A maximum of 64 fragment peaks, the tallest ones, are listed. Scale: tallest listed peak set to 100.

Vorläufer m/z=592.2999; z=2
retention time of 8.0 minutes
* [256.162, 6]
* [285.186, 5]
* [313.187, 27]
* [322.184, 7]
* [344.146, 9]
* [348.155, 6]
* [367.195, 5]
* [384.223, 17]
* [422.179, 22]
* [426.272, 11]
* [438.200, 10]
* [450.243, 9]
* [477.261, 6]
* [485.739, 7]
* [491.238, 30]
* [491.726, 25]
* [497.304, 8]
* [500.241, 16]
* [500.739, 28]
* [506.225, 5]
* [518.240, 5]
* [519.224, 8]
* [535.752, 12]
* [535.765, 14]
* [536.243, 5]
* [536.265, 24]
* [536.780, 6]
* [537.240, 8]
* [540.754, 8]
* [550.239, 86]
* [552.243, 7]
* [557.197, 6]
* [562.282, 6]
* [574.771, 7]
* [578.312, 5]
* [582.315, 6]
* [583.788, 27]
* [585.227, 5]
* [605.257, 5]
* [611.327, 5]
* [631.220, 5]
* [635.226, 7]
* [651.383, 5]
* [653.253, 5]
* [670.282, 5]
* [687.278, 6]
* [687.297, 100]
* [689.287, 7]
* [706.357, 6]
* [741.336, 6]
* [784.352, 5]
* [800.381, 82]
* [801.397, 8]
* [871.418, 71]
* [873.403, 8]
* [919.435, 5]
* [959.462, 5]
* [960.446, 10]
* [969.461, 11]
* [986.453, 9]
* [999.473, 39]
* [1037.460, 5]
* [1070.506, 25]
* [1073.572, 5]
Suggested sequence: LAQALHQC(cam)SR
Probability correct: 0.99
PTMs: carbamidomethylation on C8
Molecular formula: C48H82N18O15S
Precursor error: -6.4 ppm
Backbone bonds with an ion: 7 of 9
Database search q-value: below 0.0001
Residues the ladder does not order: C8-R10
Matched peaks: 313.187 b3, 322.184 internal ALH, 367.195 b4-NH3, 384.223 b4, 422.179 y3, 450.243 internal QALH, 491.238 y8-H2O^2, 491.726 y8-NH3^2, 497.304 b5, 500.241 y8^2, 535.765 y9^2, 550.239 y4, 583.788 p-NH3^2, 687.297 y5, 800.381 y6, 871.418 y7, 999.473 y8, 1070.506 y9

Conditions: The origin of the sample is Homo sapiens. Experimental condition: material: esophagogastric junction tissue. Enzymatic digestion was performed using trypsin. Data acquired on autoflex.